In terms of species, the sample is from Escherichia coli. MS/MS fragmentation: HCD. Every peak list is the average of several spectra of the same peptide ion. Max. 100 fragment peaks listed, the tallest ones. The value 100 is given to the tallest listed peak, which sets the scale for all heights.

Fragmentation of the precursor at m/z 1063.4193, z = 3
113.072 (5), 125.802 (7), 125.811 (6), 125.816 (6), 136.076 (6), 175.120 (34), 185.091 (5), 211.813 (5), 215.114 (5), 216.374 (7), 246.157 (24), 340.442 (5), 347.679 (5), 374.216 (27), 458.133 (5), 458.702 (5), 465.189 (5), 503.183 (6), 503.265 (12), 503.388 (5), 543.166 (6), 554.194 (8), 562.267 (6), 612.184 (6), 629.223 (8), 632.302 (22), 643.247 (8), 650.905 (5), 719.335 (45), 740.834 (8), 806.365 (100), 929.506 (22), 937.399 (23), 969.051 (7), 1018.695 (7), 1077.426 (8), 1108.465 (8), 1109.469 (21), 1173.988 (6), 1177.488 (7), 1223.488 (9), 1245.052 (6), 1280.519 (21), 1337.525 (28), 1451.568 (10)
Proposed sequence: N[+0.9840]ASNDGSEGMLGAGTGMDANGGN[+0.9840]GNMSSEEQAR (40%) or NASN[+0.9840]DGSEGMLGAGTGMDANGGN[+0.9840]GNMSSEEQAR (25%) or N[+0.9840]ASNDGSEGMLGAGTGMDANGGNGN[+0.9840]MSSEEQAR (15%) or NASN[+0.9840]DGSEGMLGAGTGMDANGGNGN[+0.9840]MSSEEQAR (10%)
Protein: Peptidoglycan-associated lipoprotein (pal, P0A912)
Residues: 27-59
Protein's organism: Escherichia coli
Explained peaks under the best match: 806.365 y7, 719.335 y6, 175.120 y1, 1337.525 y13, 374.216 y3, 246.157 y2, 937.399 y8, 632.302 y5, 1280.519 y12, 503.265 y4, 1451.568 y14, 1223.488 y11, 1108.465 y10, 1077.426 b11, 629.223 b7-H2O, 503.183 b5, 543.166 b6-NH3